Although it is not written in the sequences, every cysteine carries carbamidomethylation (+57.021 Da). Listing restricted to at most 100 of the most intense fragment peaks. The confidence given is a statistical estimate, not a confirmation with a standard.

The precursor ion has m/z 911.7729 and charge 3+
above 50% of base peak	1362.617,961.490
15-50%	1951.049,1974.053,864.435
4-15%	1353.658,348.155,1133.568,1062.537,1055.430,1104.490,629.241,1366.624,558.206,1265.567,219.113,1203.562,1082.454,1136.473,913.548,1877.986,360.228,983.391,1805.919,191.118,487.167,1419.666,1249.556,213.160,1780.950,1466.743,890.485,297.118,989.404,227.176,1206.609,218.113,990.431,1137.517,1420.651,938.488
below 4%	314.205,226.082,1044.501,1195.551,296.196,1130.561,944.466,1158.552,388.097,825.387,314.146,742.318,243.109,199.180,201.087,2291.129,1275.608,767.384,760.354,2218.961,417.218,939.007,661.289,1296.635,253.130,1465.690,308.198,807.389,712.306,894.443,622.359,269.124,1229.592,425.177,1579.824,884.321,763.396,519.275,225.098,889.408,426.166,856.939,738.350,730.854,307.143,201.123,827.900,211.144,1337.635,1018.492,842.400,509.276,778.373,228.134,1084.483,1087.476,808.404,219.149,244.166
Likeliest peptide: QNAEPNESHFLLGYATPPGYVSWR
Confidence: 99%
Mods: none
Molecular formula: C125H177N33O37
Precursor error: -0.5 ppm
Share of listed intensity explained: 31%
Bond coverage: 12 of 23
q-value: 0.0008
Source protein: Uncharacterized protein (NEMVEDRAFT_v1g125844, A7SPA7)
Residues whose order the peaks leave open: Q1-N2, P5-F10, G19-R24
Annotation:
199.180: internal-LL-CO
201.087: internal-AE
225.098: b2-H2O
226.082: b2-NH3
227.176: internal-LL
243.109: b2
297.118: b3-NH3
314.146: b3
425.177: b4-H2O
426.166: b4-NH3
712.306: internal-PNESHF
767.384: y6
807.389: y21^3
864.435: y7
944.466: y8-NH3
961.490: y8
989.404: b9-H2O
1062.537: y9
1133.568: y10
1136.473: b10-H2O
1249.556: b11-H2O
1296.635: y11
1353.658: y12
1419.666: b13-H2O
1420.651: b13-NH3
1466.743: y13
1579.824: y14
2291.129: y20

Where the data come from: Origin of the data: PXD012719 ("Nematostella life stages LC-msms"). Species: Nematostella vectensis. The protease here was trypsin. The mass spectrometer was Q Exactive. Fragment m/z values are singly charged equivalents where a charge could be assigned, and as recorded otherwise.